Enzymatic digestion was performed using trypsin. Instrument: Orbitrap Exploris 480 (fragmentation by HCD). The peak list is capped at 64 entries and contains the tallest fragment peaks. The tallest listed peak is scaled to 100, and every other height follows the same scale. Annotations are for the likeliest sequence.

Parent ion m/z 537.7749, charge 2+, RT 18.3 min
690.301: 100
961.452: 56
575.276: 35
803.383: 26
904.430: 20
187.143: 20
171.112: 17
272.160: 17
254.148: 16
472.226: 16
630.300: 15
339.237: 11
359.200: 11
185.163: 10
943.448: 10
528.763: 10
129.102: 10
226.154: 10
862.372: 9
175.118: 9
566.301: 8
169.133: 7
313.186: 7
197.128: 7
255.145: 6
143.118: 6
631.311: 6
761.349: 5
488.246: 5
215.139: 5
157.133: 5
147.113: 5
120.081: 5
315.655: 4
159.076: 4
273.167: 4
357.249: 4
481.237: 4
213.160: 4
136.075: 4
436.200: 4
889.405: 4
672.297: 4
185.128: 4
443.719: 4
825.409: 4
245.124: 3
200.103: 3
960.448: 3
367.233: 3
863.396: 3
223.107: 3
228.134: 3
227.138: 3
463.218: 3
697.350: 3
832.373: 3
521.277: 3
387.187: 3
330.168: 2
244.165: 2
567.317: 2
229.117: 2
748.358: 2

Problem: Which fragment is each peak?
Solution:
y6 690.301
y9 961.452
y5 575.276
b8 803.383
y8 904.430
int(TI-CO) 187.143
b2 171.112
b3 272.160
b3-H2O 254.148
y9-H2O^2 472.226
y3 359.200
y9-H2O 943.448
precursor-H2O^2 528.763
y1 175.118
int(TI-H2O) 197.128
y2-NH3 255.145
a2 143.118
y4 488.246
int(TI) 215.139
int(GT) 159.076
y9^2 481.237
y6-H2O 672.297
y8-H2O^2 443.719
b4-H2O 367.233
int(GTID) 387.187
a3 244.165
int(ID) 229.117

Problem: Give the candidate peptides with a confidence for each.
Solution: IGTIDSESPR, very strong

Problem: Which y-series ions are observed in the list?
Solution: y1, y3, y4, y5, y6, y8 and y9.

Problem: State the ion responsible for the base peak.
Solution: m/z 690.301 is identified as y6, representing the last 6 residues (DSESPR), charge 1+.